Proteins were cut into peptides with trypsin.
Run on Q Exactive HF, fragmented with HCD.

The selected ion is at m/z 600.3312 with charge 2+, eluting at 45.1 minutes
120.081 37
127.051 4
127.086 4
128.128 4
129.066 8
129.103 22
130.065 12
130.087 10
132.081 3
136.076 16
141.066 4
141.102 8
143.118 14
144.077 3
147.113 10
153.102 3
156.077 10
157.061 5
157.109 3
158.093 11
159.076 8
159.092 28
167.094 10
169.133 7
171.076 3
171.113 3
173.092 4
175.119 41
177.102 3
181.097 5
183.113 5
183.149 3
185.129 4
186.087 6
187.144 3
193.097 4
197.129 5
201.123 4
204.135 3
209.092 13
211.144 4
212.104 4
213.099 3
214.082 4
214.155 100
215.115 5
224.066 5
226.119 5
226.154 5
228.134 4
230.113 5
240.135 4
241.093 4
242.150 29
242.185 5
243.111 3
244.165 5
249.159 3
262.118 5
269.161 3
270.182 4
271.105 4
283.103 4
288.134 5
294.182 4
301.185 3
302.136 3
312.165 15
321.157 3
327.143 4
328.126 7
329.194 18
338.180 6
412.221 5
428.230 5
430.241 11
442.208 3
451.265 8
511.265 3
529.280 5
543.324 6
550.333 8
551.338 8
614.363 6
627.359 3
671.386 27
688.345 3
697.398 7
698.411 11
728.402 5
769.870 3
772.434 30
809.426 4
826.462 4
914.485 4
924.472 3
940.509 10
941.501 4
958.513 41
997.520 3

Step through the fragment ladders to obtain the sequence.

Charge 2+ and m/z 600.3312 put the neutral mass of the precursor at 1198.648 Da.

y series, read from the C-terminus, beginning at water plus a proton (19.018):
y1 175.119: +156.101 = R
y3 329.194: +154.075 = perhaps G + P (order unknown)
y4 430.241: +101.047 = T
y5 543.324: +113.083 = L/I
y6 614.363: +71.039 = A
y7 671.386: +57.023 = G
y8 772.434: +101.048 = T
y9 958.513: +186.079 = W
Remainder from the last y ion to MH+: 241.14 = perhaps L/I + Q (order unknown)

b ions in order from the N-terminus, measured from a proton (1.007):
b1 129.066: +128.059 = A with the terminal +57.02
b2 242.150: +113.084 = L/I
b3 428.230: +186.080 = W
b4 529.280: +101.050 = T

Combined: (cam)-ALWTGALT<gap 154.075>R. These steps give only the mass of each gap. Any L could be I.

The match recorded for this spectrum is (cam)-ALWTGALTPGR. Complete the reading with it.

PG weighs 154.074, for the gap of 154.075.
Whole peptide: calculated 1198.646 Da, measured 1198.648.

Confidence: 0.85
Fragment matches: 175.12 y1; 329.19 y3; 430.24 y4; 543.32 y5; 614.36 y6; 671.39 y7; 772.43 y8; 958.51 y9; 129.07 b1; 242.15 b2; 428.23 b3; 529.28 b4; 157.11 y1-18; 158.09 y1-17; 215.12 y2-17; 312.17 y3-17; 940.51 y9-18; 511.27 b4-18; 214.16 a2; 141.07 int. TG-18; 159.08 int. TG; 185.13 int. AL; 212.10 int. TGA-18; 230.11 int. TGA; 288.13 int. WT; 159.09 imm W